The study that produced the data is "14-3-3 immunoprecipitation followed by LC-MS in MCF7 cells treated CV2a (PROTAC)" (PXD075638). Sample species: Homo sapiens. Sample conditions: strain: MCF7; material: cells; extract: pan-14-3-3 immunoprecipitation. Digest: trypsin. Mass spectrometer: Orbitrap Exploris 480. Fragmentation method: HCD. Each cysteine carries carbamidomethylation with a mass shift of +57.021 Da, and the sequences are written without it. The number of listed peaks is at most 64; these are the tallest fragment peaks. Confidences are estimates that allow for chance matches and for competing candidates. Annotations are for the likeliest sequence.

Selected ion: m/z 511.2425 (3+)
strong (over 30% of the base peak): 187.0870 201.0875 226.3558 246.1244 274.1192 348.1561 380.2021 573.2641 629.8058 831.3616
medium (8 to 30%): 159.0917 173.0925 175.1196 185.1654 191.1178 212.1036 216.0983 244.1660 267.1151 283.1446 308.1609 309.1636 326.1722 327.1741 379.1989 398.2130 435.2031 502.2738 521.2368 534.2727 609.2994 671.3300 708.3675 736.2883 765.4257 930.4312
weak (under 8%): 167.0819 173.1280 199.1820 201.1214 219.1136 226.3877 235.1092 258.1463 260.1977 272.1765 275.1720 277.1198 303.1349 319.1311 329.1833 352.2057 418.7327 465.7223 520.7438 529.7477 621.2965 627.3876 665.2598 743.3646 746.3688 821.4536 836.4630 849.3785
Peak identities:
mz,ion
159.0917,Imm-W
246.1244,a_2
258.1463,y_2-NH3
274.1192,b_2
275.1720,y_2
329.1833,int LSQ
435.2031,y_3
465.7223,y_7++
521.2368,y_8-NH3++
529.7477,y_8++
534.2727,y_4
573.2641,y_9++
621.2965,y_10-NH3++
629.8058,y_10++
671.3300,y_5
831.3616,y_6
930.4312,y_7
Putative peptide: SWLSQVCHVCQK (prob. 99%)
Modified residues: only the fixed ones | Calculated mass: 1530.7072 Da | Explained intensity: 39% | Bond coverage: 9 of 11 | Neutral mass: 1530.706 Da | Residues the ladder does not order: S1-W2, Q11-K12